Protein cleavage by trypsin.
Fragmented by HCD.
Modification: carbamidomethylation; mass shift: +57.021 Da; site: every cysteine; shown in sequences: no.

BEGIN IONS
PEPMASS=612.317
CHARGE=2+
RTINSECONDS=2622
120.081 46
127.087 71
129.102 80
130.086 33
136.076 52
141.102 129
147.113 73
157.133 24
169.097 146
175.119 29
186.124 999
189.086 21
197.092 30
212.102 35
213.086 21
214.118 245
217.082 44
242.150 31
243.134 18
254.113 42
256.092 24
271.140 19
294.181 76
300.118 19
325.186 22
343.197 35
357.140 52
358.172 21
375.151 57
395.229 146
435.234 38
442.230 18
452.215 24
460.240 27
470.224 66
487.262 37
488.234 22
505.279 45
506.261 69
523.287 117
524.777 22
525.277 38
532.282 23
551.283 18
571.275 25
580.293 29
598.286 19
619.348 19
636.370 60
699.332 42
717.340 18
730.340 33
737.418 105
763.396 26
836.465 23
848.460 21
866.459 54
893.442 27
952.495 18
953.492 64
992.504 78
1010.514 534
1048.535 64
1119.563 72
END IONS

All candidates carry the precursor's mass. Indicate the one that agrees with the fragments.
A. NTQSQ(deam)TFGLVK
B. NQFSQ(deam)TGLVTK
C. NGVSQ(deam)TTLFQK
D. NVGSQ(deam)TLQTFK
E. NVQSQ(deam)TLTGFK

Candidate D.

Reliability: 99%
Explained peaks: 120.081 = imm F; 129.102 = y1-18; 130.086 = y1-17; 147.113 = y1; 186.124 = a2; 189.086 = int(SQ(deam)-28); 197.092 = b2-17; 214.118 = b2; 217.082 = int(SQ(deam)); 242.150 = int(LQ); 254.113 = b3-17; 271.140 = b3; 294.181 = y2; 325.186 = int(TLQ-18); 343.197 = int(TLQ); 358.172 = b4; 375.151 = int(GSQ(deam)T); 395.229 = y3; 505.279 = y4-18; 506.261 = y4-17; 523.287 = y4; 619.348 = y5-17; 636.370 = y5; 737.418 = y6; 866.459 = y7; 953.492 = y8; 992.504 = y9-18; 1010.514 = y9